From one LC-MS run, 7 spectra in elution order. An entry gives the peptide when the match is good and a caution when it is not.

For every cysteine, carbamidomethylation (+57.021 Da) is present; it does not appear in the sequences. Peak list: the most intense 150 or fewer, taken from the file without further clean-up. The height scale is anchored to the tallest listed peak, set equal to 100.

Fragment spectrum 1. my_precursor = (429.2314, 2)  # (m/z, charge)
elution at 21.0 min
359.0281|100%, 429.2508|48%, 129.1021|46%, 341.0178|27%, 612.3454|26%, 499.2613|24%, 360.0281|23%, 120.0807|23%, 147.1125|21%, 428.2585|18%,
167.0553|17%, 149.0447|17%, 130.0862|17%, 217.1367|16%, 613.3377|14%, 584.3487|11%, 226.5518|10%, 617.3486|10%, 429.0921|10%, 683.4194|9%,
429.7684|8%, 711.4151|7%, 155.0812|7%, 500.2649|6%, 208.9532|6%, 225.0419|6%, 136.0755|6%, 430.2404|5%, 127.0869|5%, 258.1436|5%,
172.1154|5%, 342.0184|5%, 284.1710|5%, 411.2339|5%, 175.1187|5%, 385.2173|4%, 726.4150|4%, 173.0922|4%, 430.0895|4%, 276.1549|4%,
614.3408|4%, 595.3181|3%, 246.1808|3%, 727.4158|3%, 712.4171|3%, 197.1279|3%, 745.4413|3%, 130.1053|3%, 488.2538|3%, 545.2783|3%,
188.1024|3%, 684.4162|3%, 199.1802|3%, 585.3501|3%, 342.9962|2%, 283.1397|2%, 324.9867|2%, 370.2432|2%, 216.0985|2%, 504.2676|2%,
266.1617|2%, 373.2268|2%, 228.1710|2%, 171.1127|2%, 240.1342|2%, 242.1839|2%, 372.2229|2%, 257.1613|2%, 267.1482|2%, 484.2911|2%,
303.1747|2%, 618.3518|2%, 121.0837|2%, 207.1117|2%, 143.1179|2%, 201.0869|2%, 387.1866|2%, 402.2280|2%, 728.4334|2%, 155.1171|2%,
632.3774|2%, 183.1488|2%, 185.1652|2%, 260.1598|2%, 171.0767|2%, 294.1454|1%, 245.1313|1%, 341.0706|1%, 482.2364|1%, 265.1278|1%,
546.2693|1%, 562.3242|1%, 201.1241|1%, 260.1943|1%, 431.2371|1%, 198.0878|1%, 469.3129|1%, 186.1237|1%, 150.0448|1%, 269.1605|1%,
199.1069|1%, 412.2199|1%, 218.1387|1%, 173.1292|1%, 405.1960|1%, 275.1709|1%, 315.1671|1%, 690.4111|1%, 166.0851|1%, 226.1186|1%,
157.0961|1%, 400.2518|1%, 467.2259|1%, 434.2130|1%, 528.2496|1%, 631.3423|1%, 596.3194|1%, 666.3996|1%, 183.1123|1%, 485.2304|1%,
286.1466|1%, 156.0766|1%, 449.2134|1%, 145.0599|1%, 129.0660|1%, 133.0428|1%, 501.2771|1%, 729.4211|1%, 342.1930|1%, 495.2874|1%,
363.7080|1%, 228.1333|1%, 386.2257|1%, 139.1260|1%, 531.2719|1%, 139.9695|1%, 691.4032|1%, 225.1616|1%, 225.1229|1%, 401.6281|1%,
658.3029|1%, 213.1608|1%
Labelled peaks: 129.1021 [y1-H2O], 130.0862 [y1-NH3], 130.1053 [y1-H2O+i], 147.1125 [y1], 217.1367 [a2], 218.1387 [a2+i], 245.1313 [b2], 266.1617 [y2-H2O], 267.1482 [y2-NH3], 284.1710 [y2], 363.7080 [y6^2], 484.2911 [y4], 595.3181 [y5-H2O], 596.3194 [y5-H2O+i], 613.3377 [y5], 614.3408 [y5+i], 726.4150 [y6], 727.4158 [y6+i]
Proposed peptide: MLESLHK
Probability: 75%

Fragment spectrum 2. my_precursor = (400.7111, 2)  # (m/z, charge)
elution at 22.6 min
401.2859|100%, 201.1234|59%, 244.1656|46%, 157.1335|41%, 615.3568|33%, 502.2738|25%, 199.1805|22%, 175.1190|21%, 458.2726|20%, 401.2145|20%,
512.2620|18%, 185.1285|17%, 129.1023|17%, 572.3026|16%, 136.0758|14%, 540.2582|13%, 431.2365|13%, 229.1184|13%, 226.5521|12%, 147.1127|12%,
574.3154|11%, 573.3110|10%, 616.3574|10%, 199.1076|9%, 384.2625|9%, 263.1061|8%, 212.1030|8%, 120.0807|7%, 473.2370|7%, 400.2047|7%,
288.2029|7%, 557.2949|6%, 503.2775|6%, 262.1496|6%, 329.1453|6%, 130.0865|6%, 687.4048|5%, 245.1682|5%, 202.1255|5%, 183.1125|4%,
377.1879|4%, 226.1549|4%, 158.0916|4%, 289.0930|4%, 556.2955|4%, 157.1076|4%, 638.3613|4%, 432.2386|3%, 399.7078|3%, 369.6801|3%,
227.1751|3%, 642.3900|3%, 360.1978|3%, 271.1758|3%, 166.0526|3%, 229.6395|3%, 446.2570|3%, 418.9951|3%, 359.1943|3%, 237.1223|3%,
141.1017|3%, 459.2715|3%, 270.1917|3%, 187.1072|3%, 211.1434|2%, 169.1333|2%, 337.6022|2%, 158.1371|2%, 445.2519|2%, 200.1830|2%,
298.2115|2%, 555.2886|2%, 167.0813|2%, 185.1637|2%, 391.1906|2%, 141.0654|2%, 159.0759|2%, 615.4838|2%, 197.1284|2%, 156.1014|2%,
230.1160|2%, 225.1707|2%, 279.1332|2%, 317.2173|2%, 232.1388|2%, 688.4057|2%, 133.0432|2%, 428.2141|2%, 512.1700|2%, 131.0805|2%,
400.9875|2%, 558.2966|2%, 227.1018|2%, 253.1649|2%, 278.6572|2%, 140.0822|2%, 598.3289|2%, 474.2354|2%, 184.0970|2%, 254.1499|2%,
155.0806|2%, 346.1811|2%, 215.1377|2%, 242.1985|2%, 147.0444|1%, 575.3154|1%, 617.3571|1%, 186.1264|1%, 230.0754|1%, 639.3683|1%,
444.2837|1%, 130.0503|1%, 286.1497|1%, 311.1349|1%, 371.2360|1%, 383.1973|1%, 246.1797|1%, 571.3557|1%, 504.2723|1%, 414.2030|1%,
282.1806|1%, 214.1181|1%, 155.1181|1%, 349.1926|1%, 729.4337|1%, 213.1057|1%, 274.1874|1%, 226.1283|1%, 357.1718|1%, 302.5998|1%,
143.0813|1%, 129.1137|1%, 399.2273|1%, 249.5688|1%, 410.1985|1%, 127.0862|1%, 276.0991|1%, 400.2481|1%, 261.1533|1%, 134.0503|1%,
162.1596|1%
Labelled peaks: 129.1023 [y1-H2O], 130.0865 [y1-NH3], 147.1127 [y1], 201.1234 [a2], 202.1255 [a2+i], 226.1549 [y2-H2O], 229.1184 [b2], 237.1223 [y4^2], 244.1656 [y2], 245.1682 [y2+i], 329.1453 [internal-VND], 359.1943 [y3], 473.2370 [y4], 572.3026 [y5], 573.3110 [y5+i]
Proposed peptide: DLVNDPK
Probability: 70%

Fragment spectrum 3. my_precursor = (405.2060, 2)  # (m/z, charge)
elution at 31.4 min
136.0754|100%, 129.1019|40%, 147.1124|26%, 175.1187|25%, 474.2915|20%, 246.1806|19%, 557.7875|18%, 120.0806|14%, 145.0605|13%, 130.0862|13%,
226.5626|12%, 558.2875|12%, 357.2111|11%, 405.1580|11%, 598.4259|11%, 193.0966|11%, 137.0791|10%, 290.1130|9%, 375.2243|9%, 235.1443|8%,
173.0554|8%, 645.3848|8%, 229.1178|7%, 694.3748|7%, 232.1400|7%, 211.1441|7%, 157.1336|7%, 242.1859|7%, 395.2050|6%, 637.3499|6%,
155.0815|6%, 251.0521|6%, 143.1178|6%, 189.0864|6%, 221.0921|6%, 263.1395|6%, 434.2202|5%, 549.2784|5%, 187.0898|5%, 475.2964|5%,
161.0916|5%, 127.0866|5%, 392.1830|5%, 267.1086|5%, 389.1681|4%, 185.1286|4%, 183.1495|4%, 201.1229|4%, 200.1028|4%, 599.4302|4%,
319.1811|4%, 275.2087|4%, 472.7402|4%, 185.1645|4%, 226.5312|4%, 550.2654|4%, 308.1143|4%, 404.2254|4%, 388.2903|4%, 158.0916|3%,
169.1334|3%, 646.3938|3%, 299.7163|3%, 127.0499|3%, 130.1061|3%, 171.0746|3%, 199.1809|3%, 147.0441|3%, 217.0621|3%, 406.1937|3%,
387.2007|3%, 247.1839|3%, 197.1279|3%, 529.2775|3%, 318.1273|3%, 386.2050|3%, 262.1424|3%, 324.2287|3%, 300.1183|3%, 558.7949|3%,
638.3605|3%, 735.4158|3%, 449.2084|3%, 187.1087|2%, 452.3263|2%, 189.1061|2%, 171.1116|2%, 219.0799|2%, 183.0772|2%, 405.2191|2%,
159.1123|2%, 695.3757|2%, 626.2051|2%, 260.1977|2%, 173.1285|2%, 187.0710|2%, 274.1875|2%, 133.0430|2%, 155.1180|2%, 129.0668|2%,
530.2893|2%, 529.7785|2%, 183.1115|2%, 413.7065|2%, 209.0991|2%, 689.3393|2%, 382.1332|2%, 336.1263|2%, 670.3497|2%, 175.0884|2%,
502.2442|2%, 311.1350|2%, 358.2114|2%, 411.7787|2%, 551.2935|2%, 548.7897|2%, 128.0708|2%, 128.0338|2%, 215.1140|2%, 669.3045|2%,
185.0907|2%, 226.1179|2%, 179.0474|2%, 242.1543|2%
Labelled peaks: 129.1019 [y1-H2O], 130.0862 [y1-NH3], 130.1061 [y1-H2O+i], 136.0754 [imm(Y)], 137.0791 [imm(Y)+i], 145.0605 [a2], 147.1124 [y1], 173.0554 [b2], 246.1806 [y2], 247.1839 [y2+i], 319.1811 [y5^2], 357.2111 [y3-H2O], 358.2114 [y3-H2O+i], 375.2243 [y3], 392.1830 [internal-YVE], 474.2915 [y4], 475.2964 [y4+i], 637.3499 [y5], 694.3748 [y6], 695.3757 [y6+i]
Proposed peptide: DGYVEVK
Probability: 95%
Mods: none; Chemical formula: C36H56N8O13; Mass error: +0.9 ppm; Species: Fervidobacterium changbaicum

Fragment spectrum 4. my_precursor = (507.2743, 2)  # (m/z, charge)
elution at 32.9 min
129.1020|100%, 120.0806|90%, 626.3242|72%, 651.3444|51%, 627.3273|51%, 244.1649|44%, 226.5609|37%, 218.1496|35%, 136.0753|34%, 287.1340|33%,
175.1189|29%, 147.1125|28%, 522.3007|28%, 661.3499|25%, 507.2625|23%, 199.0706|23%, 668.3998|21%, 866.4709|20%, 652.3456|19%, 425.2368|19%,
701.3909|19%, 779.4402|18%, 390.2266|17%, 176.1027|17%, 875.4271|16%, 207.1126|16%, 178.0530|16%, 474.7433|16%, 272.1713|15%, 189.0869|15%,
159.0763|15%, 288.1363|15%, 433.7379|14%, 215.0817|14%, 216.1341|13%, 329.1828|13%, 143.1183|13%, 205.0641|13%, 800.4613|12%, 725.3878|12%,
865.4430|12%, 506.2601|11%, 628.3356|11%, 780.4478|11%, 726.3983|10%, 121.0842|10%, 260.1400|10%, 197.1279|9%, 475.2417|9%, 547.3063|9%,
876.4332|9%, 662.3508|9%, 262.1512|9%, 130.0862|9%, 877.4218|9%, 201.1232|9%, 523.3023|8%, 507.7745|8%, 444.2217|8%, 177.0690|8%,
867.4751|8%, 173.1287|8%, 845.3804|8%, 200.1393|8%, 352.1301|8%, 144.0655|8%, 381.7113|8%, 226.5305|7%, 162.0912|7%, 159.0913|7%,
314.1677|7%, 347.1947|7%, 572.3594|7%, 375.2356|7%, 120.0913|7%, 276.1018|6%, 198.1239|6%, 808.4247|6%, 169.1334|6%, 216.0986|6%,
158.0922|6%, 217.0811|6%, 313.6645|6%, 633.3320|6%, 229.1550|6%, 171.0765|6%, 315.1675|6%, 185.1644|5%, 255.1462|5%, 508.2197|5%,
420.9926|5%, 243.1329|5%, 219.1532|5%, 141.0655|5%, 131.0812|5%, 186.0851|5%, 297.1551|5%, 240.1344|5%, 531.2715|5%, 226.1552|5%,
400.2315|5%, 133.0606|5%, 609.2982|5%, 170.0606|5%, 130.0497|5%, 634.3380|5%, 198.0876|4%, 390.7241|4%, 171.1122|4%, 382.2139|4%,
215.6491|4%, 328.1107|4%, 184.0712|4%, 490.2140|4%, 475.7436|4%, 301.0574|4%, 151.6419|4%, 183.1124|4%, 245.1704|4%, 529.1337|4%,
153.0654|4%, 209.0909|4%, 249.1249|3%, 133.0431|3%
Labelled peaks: 120.0806 [imm(F)], 121.0842 [imm(F)+i], 158.0922 [y1-NH3], 175.1189 [y1], 207.1126 [a2], 262.1512 [y2], 375.2356 [y3], 381.7113 [y6-NH3^2], 382.2139 [y6-NH3^2+i], 390.2266 [y6^2], 433.7379 [y7^2], 522.3007 [y4], 523.3023 [y4+i], 633.3320 [y5-H2O], 634.3380 [y5-H2O+i], 651.3444 [y5], 652.3456 [y5+i], 779.4402 [y6], 780.4478 [y6+i], 866.4709 [y7], 867.4751 [y7+i]
Proposed peptide: FSKEFLSR
Probability: 98%
Mods: none; Chemical formula: C47H72N12O13; Mass error: -0.1 ppm; Species: Fervidobacterium changbaicum
Looks chimeric with: M(+15.99)GFNSLEAK, charge 2, m/z 506.74; its peaks: 147.1125 [y1], 205.0641 [b2], 218.1496 [y2], 347.1947 [y3], 352.1301 [b3], 547.3063 [y5], 661.3499 [y6], 808.4247 [y7], 865.4430 [y8]

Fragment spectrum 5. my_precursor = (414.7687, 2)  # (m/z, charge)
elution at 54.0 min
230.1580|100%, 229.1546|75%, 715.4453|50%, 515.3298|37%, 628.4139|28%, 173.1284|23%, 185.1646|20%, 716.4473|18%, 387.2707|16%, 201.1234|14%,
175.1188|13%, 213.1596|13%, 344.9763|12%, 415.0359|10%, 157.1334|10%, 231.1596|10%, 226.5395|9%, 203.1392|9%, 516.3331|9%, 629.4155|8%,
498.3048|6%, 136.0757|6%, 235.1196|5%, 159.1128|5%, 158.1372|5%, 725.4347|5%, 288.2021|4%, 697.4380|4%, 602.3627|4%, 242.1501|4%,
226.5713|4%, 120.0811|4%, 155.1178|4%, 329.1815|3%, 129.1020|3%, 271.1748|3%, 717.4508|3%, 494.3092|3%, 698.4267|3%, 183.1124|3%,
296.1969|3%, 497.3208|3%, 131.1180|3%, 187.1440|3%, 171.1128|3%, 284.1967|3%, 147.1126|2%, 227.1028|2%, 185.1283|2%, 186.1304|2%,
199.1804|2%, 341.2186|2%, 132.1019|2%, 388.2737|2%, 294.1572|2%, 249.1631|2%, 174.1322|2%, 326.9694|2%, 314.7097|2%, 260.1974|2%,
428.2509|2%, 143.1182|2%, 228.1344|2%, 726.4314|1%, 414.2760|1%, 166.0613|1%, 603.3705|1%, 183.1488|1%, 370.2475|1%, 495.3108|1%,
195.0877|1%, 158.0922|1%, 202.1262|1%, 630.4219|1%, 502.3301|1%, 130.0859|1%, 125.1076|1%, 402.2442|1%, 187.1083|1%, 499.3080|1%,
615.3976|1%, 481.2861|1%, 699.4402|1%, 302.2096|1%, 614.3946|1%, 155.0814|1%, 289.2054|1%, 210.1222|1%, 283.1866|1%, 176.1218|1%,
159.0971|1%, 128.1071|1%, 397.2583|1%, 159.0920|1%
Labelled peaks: 158.0922 [y1-NH3], 173.1284 [a2], 174.1322 [a2+i], 175.1188 [y1], 176.1218 [y1+i], 183.1124 [b2-H2O], 201.1234 [b2], 202.1262 [b2+i], 271.1748 [y2-NH3], 288.2021 [y2], 289.2054 [y2+i], 296.1969 [b3-H2O], 314.7097 [y5^2], 329.1815 [internal-SIQ], 341.2186 [internal-IQV], 370.2475 [y3-NH3], 387.2707 [y3], 388.2737 [y3+i], 428.2509 [internal-SIQV], 497.3208 [y4-H2O], 498.3048 [y4-NH3], 499.3080 [y4-NH3+i], 515.3298 [y4], 516.3331 [y4+i], 628.4139 [y5], 629.4155 [y5+i], 630.4219 [y5+2i], 697.4380 [y6-H2O], 715.4453 [y6], 716.4473 [y6+i], 717.4508 [y6+2i]
Proposed peptide: LSIQVIR
Probability: 98%
Mods: none; Chemical formula: C37H69N11O10; Mass error: -0.0 ppm; Species: Fervidobacterium changbaicum

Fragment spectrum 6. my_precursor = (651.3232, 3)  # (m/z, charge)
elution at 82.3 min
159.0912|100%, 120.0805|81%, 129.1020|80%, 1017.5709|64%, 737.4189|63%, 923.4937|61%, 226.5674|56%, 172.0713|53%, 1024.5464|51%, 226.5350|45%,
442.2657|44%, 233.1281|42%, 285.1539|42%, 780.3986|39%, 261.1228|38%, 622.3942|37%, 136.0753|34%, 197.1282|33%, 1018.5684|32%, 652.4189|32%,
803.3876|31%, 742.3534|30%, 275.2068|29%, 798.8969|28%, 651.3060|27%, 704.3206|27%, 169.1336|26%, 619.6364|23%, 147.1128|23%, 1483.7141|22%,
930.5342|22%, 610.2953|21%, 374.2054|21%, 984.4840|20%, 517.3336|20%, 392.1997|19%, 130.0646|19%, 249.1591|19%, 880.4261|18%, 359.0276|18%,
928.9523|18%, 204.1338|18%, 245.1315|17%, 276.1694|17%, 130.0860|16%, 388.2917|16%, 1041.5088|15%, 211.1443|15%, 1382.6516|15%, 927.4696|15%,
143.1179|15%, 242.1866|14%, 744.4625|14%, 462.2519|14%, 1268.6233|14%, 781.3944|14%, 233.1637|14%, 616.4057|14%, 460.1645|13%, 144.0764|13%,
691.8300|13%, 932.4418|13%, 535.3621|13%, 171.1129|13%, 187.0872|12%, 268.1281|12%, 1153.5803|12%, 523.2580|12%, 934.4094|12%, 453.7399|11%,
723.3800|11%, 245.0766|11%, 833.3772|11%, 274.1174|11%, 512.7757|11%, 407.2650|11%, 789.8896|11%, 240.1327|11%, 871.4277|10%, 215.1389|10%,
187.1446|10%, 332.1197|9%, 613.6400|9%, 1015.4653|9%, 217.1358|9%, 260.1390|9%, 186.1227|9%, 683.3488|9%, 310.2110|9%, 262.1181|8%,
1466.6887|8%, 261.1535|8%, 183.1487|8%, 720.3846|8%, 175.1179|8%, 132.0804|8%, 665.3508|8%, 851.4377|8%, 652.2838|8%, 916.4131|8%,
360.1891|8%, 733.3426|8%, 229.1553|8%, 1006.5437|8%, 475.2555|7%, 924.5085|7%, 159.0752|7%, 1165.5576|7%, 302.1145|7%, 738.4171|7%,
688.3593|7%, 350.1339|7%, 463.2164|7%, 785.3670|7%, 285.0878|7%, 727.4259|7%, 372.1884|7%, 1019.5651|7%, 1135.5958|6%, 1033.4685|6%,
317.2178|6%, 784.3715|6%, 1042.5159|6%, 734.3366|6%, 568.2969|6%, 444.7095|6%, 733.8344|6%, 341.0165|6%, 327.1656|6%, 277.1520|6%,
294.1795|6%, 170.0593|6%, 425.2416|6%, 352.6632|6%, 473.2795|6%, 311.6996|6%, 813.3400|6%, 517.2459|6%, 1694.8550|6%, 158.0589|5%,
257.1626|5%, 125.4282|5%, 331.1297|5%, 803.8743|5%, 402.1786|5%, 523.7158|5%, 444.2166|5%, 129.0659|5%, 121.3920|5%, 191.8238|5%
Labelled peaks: 120.0805 [imm(F)], 129.1020 [y1-H2O], 130.0860 [y1-NH3], 143.1179 [a2], 147.1128 [y1], 159.0912 [imm(W)], 171.1129 [b2], 275.2068 [y2], 665.3508 [y5], 733.8344 [y11^2], 734.3366 [y11^2+i], 784.3715 [y12^2], 851.4377 [y6], 1165.5576 [y9]
Proposed peptide: LGLTTDWDAQWFNEKK
Probability: 75%
Looks chimeric with: NGISWQVSLLGK, charge 2, m/z 651.36; its peaks: 172.0713 [b2], 204.1338 [y2], 285.1539 [b3], 317.2178 [y3], 372.1884 [b4], 517.3336 [y5], 616.4057 [y6], 744.4625 [y7], 930.5342 [y8], 1017.5709 [y9]

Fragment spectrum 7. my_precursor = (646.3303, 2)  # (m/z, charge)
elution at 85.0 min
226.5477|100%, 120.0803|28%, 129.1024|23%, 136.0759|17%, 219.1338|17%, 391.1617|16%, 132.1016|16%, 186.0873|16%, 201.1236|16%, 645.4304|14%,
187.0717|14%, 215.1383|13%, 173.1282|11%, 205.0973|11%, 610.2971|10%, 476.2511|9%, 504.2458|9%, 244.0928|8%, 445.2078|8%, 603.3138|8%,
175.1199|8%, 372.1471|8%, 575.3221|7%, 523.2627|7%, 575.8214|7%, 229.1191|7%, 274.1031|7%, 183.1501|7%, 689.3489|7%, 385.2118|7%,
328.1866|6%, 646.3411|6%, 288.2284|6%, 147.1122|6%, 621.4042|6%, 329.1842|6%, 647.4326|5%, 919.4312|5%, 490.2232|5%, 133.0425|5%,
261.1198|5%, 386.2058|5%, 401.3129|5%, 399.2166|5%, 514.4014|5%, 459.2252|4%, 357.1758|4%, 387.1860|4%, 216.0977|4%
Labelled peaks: no assignments
Proposed peptide: no confident match

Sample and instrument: Sample source (organism): Fervidobacterium changbaicum. Sample conditions: strain: CBS-1; genome: CP026721. Peptides were produced with trypsin as the protease. Instrument: Orbitrap Exploris 480.